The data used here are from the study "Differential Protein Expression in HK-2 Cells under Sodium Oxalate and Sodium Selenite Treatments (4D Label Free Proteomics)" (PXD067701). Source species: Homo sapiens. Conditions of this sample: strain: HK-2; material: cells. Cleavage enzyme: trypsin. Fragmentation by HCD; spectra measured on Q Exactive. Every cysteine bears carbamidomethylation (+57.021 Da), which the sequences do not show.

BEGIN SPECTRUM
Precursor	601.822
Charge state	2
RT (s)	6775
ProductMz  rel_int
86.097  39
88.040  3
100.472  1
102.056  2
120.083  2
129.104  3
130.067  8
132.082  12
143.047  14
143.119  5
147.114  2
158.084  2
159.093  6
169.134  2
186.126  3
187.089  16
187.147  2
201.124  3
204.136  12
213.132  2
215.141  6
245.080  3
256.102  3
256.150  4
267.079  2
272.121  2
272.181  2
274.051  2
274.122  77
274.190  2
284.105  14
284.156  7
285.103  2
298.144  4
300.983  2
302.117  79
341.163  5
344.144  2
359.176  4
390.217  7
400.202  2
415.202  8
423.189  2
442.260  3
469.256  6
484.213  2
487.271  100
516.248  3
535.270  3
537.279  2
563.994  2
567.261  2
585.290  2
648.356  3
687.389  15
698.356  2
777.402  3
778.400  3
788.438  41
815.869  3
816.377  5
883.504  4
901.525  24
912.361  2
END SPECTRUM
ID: DWLTSIPWGK
Match probability: 99%
Molecular formula: C58H83N13O15 | Calculated monoisotopic mass: 1201.6132 Da | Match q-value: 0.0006 | Taxon: Homo sapiens
Annotated peaks: 86.10 (L/I immonium) | 88.04 (a1) | 129.10 (y1-H2O) | 147.11 (y1) | 159.09 (W immonium) | 186.13 (y2-H2O) | 187.15 (LT-CO internal) | 201.12 (SI internal) | 204.14 (y2) | 215.14 (LT internal) | 274.12 (a2) | 284.11 (b2-H2O) | 302.12 (b2) | 341.16 (PWG internal) | 390.22 (y3) | 415.20 (b3) | 442.26 (y8-H2O++) | 487.27 (y4) | 516.25 (b4) | 687.39 (y6) | 698.36 (b6-H2O) | 788.44 (y7) | 901.53 (y8)